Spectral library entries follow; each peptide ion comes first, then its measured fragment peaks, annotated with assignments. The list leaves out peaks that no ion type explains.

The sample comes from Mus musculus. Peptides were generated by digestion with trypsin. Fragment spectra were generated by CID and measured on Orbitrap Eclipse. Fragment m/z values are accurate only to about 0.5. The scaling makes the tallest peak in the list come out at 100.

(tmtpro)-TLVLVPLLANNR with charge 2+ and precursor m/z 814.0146
378.44 = 5 "a1"
406.45 = 25 "b1"
474.31 = 5 "y4"
491.64 = 5 "a2"
519.47 = 30 "b2"
590.54 = 7 "a3"
618.61 = 60 "b3"
703.65 = 5 "a4"
731.69 = 81 "b4"
780.48 = 9 "y7-NH3"
797.63 = 100 "y7"
798.75 = 6 "y7 13C"
802.68 = 5 "a5"
805.33 = 36 "precursor-H2O++"
830.66 = 56 "b5"
896.65 = 44 "y8"
1009.73 = 75 "y9"
1010.76 = 14 "y9 13C"
1040.89 = 8 "b7"
1108.78 = 39 "y10"
1154.06 = 5 "b8"
1222.02 = 60 "y11"
1224.70 = 5 "b9"
1452.95 = 7 "b11"
Probability: 99%

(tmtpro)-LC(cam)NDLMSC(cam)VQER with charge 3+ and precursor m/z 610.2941
304.30 = 11 "y2"
346.24 = 5 "y5++"
389.67 = 15 "y6++"
404.32 = 35 "b4++"
418.46 = 9 "b1"
432.40 = 25 "y3"
446.56 = 16 "y7-H2O++"
455.40 = 24 "y7++"
460.88 = 86 "b5++"
512.03 = 9 "y8++"
517.46 = 8 "b6-H2O++"
526.44 = 53 "b6++"
531.36 = 17 "y4"
578.46 = 9 "b2"
640.94 = 11 "b8-H2O++"
691.53 = 25 "y5"
699.42 = 14 "b9++"
778.48 = 100 "y6"
807.51 = 56 "b4"
827.95 = 11 "b11++"
891.47 = 14 "y7-H2O"
909.56 = 61 "y7"
920.73 = 57 "b5"
1022.59 = 5 "y8"
1051.63 = 16 "b6"
Probability: 99%

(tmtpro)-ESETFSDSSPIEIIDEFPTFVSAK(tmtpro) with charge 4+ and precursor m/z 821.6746
451.38 = 84 "y1"
522.41 = 47 "y2"
527.54 = 15 "y7++"
601.01 = 27 "y8++"
609.45 = 100 "y3"
610.45 = 39 "y3 13C"
708.53 = 38 "y4"
722.99 = 21 "y10++"
742.92 = 14 "b11++"
751.54 = 19 "b4"
779.73 = 38 "y11++"
807.73 = 41 "b12++"
864.28 = 99 "b13++"
880.41 = 16 "b5-H2O"
898.60 = 23 "b5"
920.54 = 48 "b14++"
996.64 = 16 "y15-H2O++"
1005.73 = 55 "y15++"
1049.15 = 16 "y16++"
1053.74 = 14 "y7"
1116.16 = 55 "b17++"
1274.67 = 50 "b9"
1275.58 = 37 "b9 13C"
Probability: 99%

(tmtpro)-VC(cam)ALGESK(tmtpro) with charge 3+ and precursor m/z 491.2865
318.30 = 13 "b3++"
334.34 = 9 "y3++"
362.80 = 13 "y4++"
374.94 = 41 "b4++"
403.39 = 45 "b5++"
410.40 = 7 "y5-H2O++"
419.39 = 8 "y5++"
451.53 = 71 "y1"
452.54 = 4 "y1 13C"
467.98 = 100 "b6++"
511.55 = 53 "b7++"
520.57 = 3 "y2-H2O"
538.55 = 87 "y2"
539.74 = 3 "y2 13C"
635.66 = 52 "b3"
649.49 = 7 "y3-H2O"
667.59 = 9 "y3"
706.64 = 18 "y4-H2O"
724.51 = 16 "y4"
748.59 = 66 "b4"
749.41 = 8 "b4 13C"
805.54 = 22 "b5"
806.51 = 4 "b5 13C"
Probability: 99%

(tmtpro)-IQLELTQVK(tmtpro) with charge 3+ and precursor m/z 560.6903
451.22 = 76 "y1"
451.74 = 29 "b5++"
492.97 = 30 "b6-H2O++"
502.03 = 55 "b6++"
511.53 = 8 "y6++"
550.54 = 35 "y2"
615.48 = 100 "b8++"
659.43 = 4 "b3"
678.42 = 6 "y3"
779.58 = 3 "y4"
788.72 = 13 "b4"
901.67 = 14 "b5"
Probability: 99%